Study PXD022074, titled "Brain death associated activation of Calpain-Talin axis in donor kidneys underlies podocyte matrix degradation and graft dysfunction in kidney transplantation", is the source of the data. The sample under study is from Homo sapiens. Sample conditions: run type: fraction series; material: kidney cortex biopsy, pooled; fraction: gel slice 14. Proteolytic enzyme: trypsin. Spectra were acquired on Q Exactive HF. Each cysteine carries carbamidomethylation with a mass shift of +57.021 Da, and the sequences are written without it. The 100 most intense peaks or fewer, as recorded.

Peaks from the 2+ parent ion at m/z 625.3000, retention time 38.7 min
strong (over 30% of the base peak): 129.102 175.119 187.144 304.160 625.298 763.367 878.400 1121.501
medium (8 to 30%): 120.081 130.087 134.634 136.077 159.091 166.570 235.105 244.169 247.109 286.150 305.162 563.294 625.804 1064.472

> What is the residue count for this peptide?
The peptide has 11 residues.

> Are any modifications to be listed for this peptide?
No, none.

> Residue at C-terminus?
Residue: arginine (R).

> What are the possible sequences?
KGWDAEGSPFR
Confidence in the match: 0.99

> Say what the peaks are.
immonium F = 120.081, immonium W = 159.091, y1 = 175.119, y5 = 563.294, precursor 2+ = 625.298, precursor 2+ isotope = 625.804, y7 = 763.367, y8 = 878.400, y9 = 1064.472, y10 = 1121.501

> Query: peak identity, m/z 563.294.
m/z 563.294, ion y5, the last 5 residues (GSPFR), charge 1+.

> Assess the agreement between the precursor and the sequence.
Taking 625.3016 as the calculated m/z, the error equals -2.6 ppm.

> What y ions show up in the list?
y1, y5, y7, y8, y9 and y10.